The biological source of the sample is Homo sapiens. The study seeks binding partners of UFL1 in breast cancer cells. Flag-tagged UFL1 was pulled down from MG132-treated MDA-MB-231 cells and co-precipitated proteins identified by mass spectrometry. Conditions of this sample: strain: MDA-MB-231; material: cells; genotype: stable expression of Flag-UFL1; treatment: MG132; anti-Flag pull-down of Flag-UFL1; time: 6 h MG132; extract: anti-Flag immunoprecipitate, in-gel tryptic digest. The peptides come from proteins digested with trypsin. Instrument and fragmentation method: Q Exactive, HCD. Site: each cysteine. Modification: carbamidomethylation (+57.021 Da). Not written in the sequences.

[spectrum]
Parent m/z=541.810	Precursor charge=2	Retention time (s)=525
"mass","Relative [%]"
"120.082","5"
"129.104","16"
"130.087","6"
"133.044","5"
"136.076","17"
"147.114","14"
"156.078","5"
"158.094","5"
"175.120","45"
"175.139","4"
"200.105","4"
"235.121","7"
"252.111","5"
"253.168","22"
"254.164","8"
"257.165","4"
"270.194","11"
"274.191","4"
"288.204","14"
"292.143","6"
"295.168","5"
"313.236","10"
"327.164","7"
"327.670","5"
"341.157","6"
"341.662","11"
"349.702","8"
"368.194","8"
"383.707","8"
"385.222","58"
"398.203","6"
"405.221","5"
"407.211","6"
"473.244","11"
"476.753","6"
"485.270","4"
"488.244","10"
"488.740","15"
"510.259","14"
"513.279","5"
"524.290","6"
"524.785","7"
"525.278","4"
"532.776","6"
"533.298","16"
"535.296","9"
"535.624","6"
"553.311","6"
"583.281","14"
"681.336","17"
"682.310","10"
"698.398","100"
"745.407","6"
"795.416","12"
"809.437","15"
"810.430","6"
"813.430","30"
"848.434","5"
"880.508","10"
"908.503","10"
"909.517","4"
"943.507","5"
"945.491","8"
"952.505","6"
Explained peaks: 175.120 y1 +R, 274.191 y2 +V, 698.398 y6, 349.702 y6^2+, 813.430 y7 +D, 407.211 y7^2+, 485.270 y8^2+ +R, 270.194 b2 +LR, 385.222 b3 +D, 553.311 b5 +PA, 809.437 b7 +QQ, 405.221 b7^2+, 908.503 b8 +V, 158.094 y1-NH3, 257.165 y2-NH3, 513.279 y4-NH3, 795.416 y7-H2O, 952.505 y8-NH3, 476.753 y8-NH3^2+, 253.168 b2-NH3, 368.194 b3-NH3, 535.296 b5-H2O, 880.508 a8, 533.298 precursor-NH3^2+, 200.105 internal AQ, 524.290 internal PAQQV
Candidate sequences:
1) LRDPAQQVR: very high
Modified residues: none; Calculated monoisotopic mass: 1081.5992 Da; Intensity explained: 57%; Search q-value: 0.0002; From protein: Condensin complex subunit 1 (NCAPD2, Q15021); Location: 1101-1109; Species: Homo sapiens